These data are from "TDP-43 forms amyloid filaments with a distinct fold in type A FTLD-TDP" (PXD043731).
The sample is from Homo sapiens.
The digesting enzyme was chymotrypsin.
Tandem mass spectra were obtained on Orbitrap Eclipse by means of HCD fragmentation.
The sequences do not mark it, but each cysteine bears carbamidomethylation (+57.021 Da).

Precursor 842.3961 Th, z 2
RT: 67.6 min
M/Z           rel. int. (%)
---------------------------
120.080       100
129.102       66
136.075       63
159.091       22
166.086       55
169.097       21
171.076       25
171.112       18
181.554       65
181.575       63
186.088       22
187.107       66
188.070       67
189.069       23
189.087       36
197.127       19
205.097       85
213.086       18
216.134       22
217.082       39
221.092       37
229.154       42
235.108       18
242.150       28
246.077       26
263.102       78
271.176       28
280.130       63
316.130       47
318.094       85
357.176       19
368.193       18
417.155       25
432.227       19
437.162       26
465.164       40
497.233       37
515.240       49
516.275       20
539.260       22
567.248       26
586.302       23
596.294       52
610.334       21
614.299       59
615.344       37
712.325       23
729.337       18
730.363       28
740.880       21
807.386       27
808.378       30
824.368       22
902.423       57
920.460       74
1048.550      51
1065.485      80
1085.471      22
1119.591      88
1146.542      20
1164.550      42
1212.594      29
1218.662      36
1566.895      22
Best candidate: TASKQVDGDYVVSEW (firm)
Modifications: none
Chemical formula: C74H110N18O27
Calculated mass: 1682.7788 Da
Precursor mass error: -0.7 ppm
Protein: Phytanoyl-CoA hydroxylase-interacting protein-like (PHYHIPL, Q96FC7)
Location: 136-150
Taxon: Homo sapiens
Measured neutral mass: 1682.778 Da
Order not shown by the fragments: T1-Q5, G8-D9, V12-E14
Assigned peaks: 205.097: y1; 516.275: b5; 615.344: b6; 730.363: b7; 902.423: b9; 1065.485: b10; 1164.550: b11; 316.130: y2-H2O; 357.176: b7-NH3²⁺; 1146.542: b11-H2O; 136.075: imm(Y); 159.091: imm(W)